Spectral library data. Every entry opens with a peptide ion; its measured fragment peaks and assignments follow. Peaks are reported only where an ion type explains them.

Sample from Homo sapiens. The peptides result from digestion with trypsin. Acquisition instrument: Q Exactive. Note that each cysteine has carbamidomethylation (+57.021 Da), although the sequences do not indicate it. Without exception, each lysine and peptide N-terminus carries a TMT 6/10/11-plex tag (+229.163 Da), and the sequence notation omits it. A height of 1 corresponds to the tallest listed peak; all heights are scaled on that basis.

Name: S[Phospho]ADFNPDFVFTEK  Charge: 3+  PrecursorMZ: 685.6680
120.081 -- 1.00 imm F
213.086 -- 0.51 internal PD
753.430 -- 0.42 y4
844.340 -- 0.41 b5
376.275 -- 0.40 y1
606.365 -- 0.33 y3
746.364 -- 0.32 b5-H3PO4
230.170 -- 0.31 cleaved tag
505.316 -- 0.28 y2
583.231 -- 0.21 b3
485.255 -- 0.16 b3-H3PO4
958.443 -- 0.16 b7-H3PO4
1056.423 -- 0.11 b7
730.301 -- 0.11 b4
360.155 -- 0.08 internal PDF
185.091 -- 0.07 internal PD-CO
852.500 -- 0.05 y5
397.168 -- 0.05 b1
262.119 -- 0.04 internal FN
370.226 -- 0.04 b2-H3PO4
Posterior probability: 0.99

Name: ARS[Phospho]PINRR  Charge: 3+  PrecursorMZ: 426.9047
229.158 -- 1.00 b2(2+)
175.119 -- 0.92 y1
112.087 -- 0.66 imm R-NH3
263.668 -- 0.65 b3-H3PO4(2+)
301.207 -- 0.35 b1
394.245 -- 0.29 precursor-H3PO4(3+)
230.169 -- 0.28 cleaved tag
328.203 -- 0.25 y5(2+)
440.281 -- 0.19 b2-NH3
312.657 -- 0.17 b3(2+)
638.372 -- 0.15 y5-NH3
157.108 -- 0.14 y1-H2O
273.211 -- 0.11 a1
526.330 -- 0.11 b3-H3PO4
541.320 -- 0.10 y4-NH3
481.287 -- 0.09 internal PINR
655.399 -- 0.09 y5
Posterior probability: 0.98

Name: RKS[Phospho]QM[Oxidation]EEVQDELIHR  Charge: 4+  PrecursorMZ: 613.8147
175.119 -- 1.00 y1
110.071 -- 0.71 imm H
425.261 -- 0.54 y3
230.170 -- 0.49 cleaved tag
538.345 -- 0.48 y4
782.414 -- 0.47 y6
312.177 -- 0.46 y2
667.387 -- 0.40 y5
406.778 -- 0.31 b3-H3PO4(2+)
295.151 -- 0.29 y2-NH3
649.377 -- 0.22 y5-H2O
910.472 -- 0.20 y7
673.363 -- 0.18 b7-H3PO4(2+)
470.808 -- 0.15 b4-H3PO4(2+)
158.092 -- 0.15 y1-NH3
481.907 -- 0.14 b7(3+)
408.232 -- 0.11 y3-NH3
251.149 -- 0.10 internal IH
245.076 -- 0.09 internal DE
Posterior probability: 0.99